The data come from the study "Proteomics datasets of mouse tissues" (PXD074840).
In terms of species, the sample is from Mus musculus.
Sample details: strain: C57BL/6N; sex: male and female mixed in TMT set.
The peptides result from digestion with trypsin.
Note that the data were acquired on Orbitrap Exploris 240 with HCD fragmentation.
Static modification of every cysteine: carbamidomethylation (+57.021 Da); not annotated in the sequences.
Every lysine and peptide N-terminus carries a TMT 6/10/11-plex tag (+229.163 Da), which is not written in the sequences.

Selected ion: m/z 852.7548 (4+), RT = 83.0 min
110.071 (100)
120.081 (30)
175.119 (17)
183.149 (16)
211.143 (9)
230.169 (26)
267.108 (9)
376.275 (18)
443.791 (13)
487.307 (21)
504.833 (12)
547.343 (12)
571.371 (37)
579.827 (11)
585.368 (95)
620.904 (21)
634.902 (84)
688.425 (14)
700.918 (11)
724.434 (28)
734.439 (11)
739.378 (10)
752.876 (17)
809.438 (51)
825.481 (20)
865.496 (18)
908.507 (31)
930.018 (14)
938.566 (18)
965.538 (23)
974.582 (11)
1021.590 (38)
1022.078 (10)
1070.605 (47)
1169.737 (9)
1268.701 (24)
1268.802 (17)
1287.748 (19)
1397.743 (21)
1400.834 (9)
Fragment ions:
- y1 +K, 376.28
- y6, 974.58
- y9 +AEI, 1287.75
- y10 +L, 1400.83
- y10++, 700.92
- y13++ +SEL, 865.50
- y14++ +E, 930.02
- y15++ +A, 965.54
- y16++ +L, 1022.08
- y17++ +P, 1070.61
- b4++, 443.79
- b5++ +S, 487.31
- b7 +PV, 1169.74
- b7++, 585.37
- b8 +V, 1268.80
- b8++, 634.90
- int(PL-CO), 183.15
- int(PL), 211.14
- intact tag, 230.17
Top hit: GLKESPVVPLAESELLAEILEEARK (prob. 99%)
Chemical formula: C145[13C]12H266N33[15N]3O46; Monoisotopic mass: 3406.9896 Da; Error: +0.2 ppm; Explained intensity: 47%; Cleavages seen: 12 of 24; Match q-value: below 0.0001; From protein: Trans-1,2-dihydrobenzene-1,2-diol dehydrogenase (Dhdh, Q9DBB8); Residues: 298-322; Species: Mus musculus; Neutral mass: 3406.990 Da; Order not fixed by the main ion series: G1-E4, P6-V7, S13-L15, A17-I19, L20-R24
Another precursor seems to contribute: AFVFDVLHEGCLITPPELLR/3 at m/z 852.47, with y1 175.12, b3 547.34, y6 724.43, b5 809.44, y7 825.48, b6 908.51, y8 938.57, b7 1021.59, y11 1268.70, y12 1397.74